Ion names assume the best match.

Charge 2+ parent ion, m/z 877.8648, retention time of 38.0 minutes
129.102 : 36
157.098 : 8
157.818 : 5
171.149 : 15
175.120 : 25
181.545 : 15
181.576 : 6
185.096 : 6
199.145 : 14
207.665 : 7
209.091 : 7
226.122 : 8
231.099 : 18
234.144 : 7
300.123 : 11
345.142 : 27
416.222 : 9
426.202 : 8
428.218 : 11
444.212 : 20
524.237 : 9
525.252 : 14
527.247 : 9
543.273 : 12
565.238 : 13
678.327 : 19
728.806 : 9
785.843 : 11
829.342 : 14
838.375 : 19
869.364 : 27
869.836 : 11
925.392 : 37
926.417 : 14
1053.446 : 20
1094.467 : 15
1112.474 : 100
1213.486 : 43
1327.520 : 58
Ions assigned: 175.120 is y1 +R; 565.238 is y4 +C[+57.0215]TE; 678.327 is y5 +L; 838.375 is y6 +C[+57.0215]; 925.392 is y7 +S; 1053.446 is y8 +Q; 1213.486 is y9 +C[+57.0215]; 1327.520 is y10 +N; 785.843 is y12++ +DK; 829.342 is y13++ +S; 185.096 is b2 +PS; 300.123 is b3 +D; 428.218 is b4 +K; 157.098 is a2; 869.364 is prec-NH3++; 231.099 is int. TE
Peptide call: PSDKNC[+57.0215]QSC[+57.0215]LC[+57.0215]TER, 99%
Monoisotopic mass: 1753.7182 Da
Share of listed intensity explained: 47%
Backbone bonds with an ion: 11 of 13
Organism: Homo sapiens
Neutral mass: 1753.715 Da

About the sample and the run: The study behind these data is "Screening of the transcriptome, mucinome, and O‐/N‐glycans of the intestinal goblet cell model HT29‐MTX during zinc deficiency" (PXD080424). The material is from Homo sapiens. The proteins had been digested by trypsin. Mass spectrometer Orbitrap Eclipse, fragmentation HCD.